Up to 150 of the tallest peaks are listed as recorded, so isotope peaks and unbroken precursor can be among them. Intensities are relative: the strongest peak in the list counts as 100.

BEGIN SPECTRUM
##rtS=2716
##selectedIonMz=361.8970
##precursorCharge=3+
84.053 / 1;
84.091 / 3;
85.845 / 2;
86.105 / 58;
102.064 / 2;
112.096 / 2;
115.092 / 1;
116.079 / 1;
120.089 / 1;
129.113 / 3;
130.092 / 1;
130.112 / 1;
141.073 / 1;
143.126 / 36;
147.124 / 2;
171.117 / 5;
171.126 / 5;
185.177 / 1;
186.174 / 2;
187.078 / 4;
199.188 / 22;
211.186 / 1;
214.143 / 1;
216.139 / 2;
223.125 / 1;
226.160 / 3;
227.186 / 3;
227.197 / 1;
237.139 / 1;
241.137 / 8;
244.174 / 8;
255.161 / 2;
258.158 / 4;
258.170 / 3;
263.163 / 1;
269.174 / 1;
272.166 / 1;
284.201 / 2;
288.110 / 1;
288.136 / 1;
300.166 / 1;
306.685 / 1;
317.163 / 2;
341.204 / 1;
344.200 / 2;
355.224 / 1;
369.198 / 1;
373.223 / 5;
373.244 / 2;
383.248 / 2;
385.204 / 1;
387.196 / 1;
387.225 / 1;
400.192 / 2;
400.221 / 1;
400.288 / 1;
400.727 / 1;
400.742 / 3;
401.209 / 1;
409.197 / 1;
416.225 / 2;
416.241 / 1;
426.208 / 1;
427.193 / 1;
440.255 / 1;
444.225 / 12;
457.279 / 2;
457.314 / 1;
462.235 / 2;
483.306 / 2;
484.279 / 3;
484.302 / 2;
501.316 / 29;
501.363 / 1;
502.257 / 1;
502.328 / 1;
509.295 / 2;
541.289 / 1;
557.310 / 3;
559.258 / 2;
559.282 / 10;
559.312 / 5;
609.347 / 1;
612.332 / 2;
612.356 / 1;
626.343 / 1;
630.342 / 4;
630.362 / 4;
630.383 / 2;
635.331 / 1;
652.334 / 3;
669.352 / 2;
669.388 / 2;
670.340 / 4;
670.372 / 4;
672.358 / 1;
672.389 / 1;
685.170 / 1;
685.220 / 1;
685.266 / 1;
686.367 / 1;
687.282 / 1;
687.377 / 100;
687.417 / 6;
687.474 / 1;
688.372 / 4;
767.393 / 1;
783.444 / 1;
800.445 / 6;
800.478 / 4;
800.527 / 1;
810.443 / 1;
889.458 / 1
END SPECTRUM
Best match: GILIGETRPK (0.99)
Calculated monoisotopic mass: 1082.6448 Da
Precursor error: +22.5 ppm
Matched intensity: 38%
Bond coverage: 5 of 9
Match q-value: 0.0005
Measured neutral mass: 1082.669 Da
Order taken from the database: G1-I2, T7-K10
Fragment annotation:
m/z 129.113: immonium R
m/z 171.117: b(2)
m/z 284.201: b(3)
m/z 306.685: y(5)-H2O 2+
m/z 344.200: y(6) 2+
m/z 383.248: y(3)-NH3
m/z 400.742: y(7) 2+
m/z 401.209: int. IGET
m/z 444.225: int. GETR
m/z 457.279: y(8) 2+
m/z 483.306: y(4)-H2O
m/z 484.279: y(4)-NH3
m/z 501.316: y(4)
m/z 612.356: y(5)-H2O
m/z 630.362: y(5)
m/z 670.340: y(6)-NH3
m/z 687.377: y(6)
m/z 783.444: y(7)-NH3
m/z 800.478: y(7)

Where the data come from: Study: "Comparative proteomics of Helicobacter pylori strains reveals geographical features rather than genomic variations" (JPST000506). The sample: organism: Helicobacter pylori. Cleavage enzyme: trypsin.